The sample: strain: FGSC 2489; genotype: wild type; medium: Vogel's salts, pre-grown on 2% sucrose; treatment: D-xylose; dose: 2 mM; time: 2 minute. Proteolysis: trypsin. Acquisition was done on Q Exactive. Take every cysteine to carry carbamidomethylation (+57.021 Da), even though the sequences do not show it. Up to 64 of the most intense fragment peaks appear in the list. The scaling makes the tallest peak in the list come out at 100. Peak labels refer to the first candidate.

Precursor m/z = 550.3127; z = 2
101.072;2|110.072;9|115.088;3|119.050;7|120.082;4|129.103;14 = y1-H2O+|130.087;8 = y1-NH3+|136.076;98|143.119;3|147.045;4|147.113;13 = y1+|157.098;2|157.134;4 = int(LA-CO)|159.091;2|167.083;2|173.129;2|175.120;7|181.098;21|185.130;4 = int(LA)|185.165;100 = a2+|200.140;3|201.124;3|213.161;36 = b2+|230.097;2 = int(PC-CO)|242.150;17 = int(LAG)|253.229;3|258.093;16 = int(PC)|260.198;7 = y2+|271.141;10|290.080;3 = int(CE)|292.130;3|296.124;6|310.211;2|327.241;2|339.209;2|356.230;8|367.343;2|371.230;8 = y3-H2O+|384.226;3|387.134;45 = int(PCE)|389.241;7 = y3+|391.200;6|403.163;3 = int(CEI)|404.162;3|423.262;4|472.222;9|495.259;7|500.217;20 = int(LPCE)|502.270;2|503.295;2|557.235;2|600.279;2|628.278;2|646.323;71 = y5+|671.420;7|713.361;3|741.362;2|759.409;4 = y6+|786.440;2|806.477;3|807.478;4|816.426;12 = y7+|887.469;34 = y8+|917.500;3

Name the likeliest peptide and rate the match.
VLAGLPCEIK [99%]